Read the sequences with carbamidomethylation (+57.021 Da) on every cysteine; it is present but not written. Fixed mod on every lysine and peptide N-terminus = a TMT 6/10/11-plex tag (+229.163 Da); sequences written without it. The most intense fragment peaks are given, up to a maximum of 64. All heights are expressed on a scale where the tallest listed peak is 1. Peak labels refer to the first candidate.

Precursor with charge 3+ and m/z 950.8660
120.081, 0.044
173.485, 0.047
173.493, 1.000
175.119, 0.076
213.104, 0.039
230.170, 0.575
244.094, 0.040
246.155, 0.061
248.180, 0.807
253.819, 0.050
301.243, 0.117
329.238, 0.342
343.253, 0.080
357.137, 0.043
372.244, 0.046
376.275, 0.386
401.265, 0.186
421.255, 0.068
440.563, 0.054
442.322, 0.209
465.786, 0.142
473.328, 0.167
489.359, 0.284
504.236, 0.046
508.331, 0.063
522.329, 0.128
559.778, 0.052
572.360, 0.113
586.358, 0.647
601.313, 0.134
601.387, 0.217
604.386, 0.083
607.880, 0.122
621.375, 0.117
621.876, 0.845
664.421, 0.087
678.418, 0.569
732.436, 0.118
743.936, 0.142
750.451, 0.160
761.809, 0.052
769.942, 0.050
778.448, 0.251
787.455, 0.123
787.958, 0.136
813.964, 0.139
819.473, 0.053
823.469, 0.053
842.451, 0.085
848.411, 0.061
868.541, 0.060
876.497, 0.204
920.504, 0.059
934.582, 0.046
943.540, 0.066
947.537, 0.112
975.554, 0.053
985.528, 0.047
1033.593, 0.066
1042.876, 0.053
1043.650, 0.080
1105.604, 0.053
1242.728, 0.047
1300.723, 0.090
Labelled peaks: y1 +K (376.275), y2 +I (489.359), y3 +D (604.386), y5 +SQ (819.473), y6 +G (876.497), y7 +A (947.537), y9 +GT (1105.604), b1 +V (329.238), b3++ +KD (401.265), b4++ +E (465.786), b5 +L (1043.650), b5++ (522.329), b6++ +Q (586.358), b7++ +A (621.876), b8++ +L (678.418), b9++ +M (743.936), b10++ +S (787.455), b10-H2O++ (778.448), b11-H2O++ (813.964), a1 (301.243), int(QD) (244.094), tag ion (230.170), b10++ 13C (787.958)
Match: VKDELQALMSATGTAGSQDIK
Confidence: firm
Mods: only the fixed ones; Error: -0.5 ppm; Intensity explained: 53%; Bonds covered: 16 of 20

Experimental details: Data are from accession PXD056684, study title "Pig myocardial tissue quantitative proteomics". The material is from Sus scrofa domesticus. Recorded for this sample: strain: Large White; material: myocardial tissue. Protein digestion was performed with trypsin. Fragment spectra were generated by HCD and measured on Orbitrap Fusion.